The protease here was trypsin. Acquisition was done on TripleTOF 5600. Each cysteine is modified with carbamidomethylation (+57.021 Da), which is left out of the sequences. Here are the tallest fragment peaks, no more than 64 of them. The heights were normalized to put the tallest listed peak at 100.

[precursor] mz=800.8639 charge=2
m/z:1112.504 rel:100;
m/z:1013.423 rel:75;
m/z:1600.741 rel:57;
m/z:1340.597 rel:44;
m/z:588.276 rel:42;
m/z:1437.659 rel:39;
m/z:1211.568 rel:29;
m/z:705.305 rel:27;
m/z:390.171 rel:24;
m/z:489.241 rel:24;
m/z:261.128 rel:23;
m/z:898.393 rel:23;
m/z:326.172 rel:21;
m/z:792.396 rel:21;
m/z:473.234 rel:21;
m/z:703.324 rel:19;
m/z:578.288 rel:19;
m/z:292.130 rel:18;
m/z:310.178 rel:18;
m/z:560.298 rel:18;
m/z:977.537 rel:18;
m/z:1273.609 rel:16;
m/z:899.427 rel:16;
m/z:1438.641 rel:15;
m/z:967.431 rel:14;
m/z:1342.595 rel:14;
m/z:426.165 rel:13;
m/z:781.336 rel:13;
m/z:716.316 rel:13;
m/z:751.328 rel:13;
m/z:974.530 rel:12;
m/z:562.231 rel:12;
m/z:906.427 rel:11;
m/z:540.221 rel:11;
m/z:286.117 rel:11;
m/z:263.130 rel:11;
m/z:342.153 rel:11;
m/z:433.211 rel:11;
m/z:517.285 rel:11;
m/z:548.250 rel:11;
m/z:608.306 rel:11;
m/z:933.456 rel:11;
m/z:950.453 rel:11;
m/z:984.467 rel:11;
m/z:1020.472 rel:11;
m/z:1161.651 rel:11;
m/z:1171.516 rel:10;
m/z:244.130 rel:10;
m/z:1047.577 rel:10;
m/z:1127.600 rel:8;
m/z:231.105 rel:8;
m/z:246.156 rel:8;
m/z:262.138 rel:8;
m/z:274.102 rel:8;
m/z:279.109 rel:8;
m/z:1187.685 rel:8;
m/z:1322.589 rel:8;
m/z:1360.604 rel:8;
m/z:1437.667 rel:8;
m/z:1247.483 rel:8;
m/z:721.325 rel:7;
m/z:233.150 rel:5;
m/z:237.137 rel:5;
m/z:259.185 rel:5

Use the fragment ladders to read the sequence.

Precursor at m/z 800.8639 and 2+, hence neutral mass 1599.713 Da.

The y ions, taken from the C-terminus, build up from water plus a proton (19.018):
y2 310.178: +291.160 = possibly K + Y (order not shown)
y3 473.234: +163.056 = Y
y4 588.276: +115.042 = D
y5 751.328: +163.052 = Y
y6 898.393: +147.065 = F
y7 1013.423: +115.030 = D
y8 1112.504: +99.081 = V
y9 1211.568: +99.064 = V
y10 1340.597: +129.029 = E
y11 1437.659: +97.062 = P
Last y ion to whole peptide (MH+): 163.06 = Y

Reading from the N-terminal end, the b series starts at a proton (1.007):
b2 261.128: +260.121 = possibly L/I + M(+15.99), or P + Y (order not shown)
b3 390.171: +129.043 = E
b4 489.241: +99.070 = V
b6 703.324: +214.083 = possibly D + V (order not shown)

That gives YPEVVDFYDY{291.160}; these steps do not settle the rest.

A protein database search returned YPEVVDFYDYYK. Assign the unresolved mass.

The gap of 291.160 is YK, calculated 291.158.
Calculated mass 1599.713 Da; observed 1599.713 Da.

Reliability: secure, 99%
Annotated peaks: b(2) at 261.13, y(2) at 310.18, internal PEV at 326.17, b(3) at 390.17, internal DFY at 426.17, y(3) at 473.23, b(4) at 489.24, y(4) at 588.28, b(6) at 703.32, y(5) at 751.33, y(6) at 898.39, y(7) at 1013.42, y(8) at 1112.50, y(9) at 1211.57, y(10)-H2O at 1322.59, y(10) at 1340.60, y(11) at 1437.66